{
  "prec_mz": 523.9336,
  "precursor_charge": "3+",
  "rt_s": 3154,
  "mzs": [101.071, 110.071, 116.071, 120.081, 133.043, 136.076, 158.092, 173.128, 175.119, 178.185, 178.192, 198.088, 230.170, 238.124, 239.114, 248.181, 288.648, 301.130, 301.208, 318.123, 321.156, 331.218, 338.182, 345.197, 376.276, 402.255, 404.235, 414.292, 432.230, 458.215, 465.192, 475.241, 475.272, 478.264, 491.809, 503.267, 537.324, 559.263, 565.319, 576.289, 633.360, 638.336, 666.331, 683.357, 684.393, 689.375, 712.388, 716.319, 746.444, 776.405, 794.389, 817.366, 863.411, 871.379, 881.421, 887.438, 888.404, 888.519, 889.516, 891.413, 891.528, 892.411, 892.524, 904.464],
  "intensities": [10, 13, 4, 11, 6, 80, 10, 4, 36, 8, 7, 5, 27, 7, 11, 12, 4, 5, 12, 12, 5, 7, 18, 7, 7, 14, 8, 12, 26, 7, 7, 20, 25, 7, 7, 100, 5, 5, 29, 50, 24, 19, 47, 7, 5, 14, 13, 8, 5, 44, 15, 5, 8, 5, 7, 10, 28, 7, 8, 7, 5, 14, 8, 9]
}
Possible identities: {"[TMT6plex]-DSAYQSITHYR": 0.99}
Precursor mass error: +0.2 ppm
Backbone bonds with an ion: 10 of 10
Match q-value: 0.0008
Source protein: Emerin (EMD, P50402)
Organism: Homo sapiens
Precursor neutral mass: 1568.779 Da
Order taken from the database: none
Explained peaks: [(175.119, "y1"), (338.182, "y2"), (475.241, "y3"), (238.124, "y3²⁺"), (576.289, "y4"), (288.648, "y4²⁺"), (689.375, "y5"), (776.405, "y6"), (904.464, "y7"), (345.197, "b1"), (432.230, "b2"), (503.267, "b3"), (666.331, "b4"), (794.389, "b5"), (881.421, "b6"), (158.092, "y1-NH3"), (321.156, "y2-NH3"), (458.215, "y3-NH3"), (559.263, "y4-NH3"), (887.438, "y7-NH3"), (863.411, "b6-H2O"), (404.235, "a2"), (475.272, "a3"), (638.336, "a4"), (239.114, "int TH"), (301.130, "int HY"), (101.071, "Q immonium"), (110.071, "H immonium"), (136.076, "Y immonium"), (230.170, "cleaved tag")]

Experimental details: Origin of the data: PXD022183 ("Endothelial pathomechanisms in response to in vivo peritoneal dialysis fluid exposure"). The sample was taken from Homo sapiens. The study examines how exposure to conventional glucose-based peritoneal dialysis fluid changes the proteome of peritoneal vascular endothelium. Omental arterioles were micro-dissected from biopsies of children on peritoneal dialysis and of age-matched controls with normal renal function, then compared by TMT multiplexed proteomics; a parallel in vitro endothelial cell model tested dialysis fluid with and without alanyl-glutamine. The sample was digested using trypsin. The measurements used Q Exactive as the mass spectrometer and HCD for fragmentation.